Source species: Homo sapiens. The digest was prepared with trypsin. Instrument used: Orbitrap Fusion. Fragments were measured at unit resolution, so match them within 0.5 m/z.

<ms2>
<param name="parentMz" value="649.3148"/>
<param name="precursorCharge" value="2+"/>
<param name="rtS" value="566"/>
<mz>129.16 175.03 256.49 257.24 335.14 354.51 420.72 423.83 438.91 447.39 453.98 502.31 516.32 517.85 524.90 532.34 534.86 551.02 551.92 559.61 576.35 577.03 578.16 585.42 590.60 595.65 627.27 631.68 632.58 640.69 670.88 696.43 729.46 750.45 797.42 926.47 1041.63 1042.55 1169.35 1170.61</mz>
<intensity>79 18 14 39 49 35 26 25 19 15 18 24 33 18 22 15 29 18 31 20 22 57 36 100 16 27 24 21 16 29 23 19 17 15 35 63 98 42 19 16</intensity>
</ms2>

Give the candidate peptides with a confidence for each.
KKDEGLYEC(+57.02)R, probability 99%

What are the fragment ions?
| m/z | ion |
|---|---|
| 175.03 | y1 |
| 335.14 | y2 |
| 627.27 | y4 |
| 797.42 | y6 |
| 926.47 | y7 |
| 1041.63 | y8 |
| 585.42 | y9^2 |
| 257.24 | b2 |
| 576.35 | y9-H2O^2 |
| 640.69 | prec-H2O^2 |
| 1042.55 | y8+i |

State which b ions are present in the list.
b2.

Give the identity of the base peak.
m/z 585.42 = y9^2; the last 9 residues (KDEGLYECR), charge 2+.